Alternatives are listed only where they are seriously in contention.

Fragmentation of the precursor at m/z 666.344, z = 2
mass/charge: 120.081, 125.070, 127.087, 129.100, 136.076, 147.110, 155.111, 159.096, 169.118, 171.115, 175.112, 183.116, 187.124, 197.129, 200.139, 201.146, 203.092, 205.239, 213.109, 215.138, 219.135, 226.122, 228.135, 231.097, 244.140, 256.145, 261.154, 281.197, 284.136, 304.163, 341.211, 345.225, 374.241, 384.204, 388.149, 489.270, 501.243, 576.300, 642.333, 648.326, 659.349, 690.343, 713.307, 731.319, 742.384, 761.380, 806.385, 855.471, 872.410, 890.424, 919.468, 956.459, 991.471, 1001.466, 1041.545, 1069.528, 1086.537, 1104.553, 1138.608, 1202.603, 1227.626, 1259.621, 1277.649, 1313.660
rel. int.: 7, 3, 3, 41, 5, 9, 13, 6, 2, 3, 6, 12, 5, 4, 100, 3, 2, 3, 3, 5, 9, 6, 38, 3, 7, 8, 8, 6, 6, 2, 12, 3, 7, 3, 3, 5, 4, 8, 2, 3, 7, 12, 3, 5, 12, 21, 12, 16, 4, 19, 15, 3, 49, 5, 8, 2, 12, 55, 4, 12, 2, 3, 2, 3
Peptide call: NILTEANSDLNK (99%)
Elemental formula: C55H94N16O22; Theoretical neutral mass: 1330.6729 Da; Explained intensity: 53%; Backbone bonds with an ion: 9 of 11; Precursor neutral mass: 1330.673 Da
Fragment matches: 261.154 [y2], 374.241 [y3], 489.270 [y4], 576.300 [y5], 690.343 [y6], 761.380 [y7], 890.424 [y8], 991.471 [y9], 1104.553 [y10], 228.135 [b2], 872.410 [y8-H2O], 1086.537 [y10-H2O], 200.139 [a2], 197.129 [internal LT-H2O], 215.138 [internal LT], 231.097 [internal TE], 388.149 [internal ANSD]

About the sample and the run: For digestion, trypsin was used.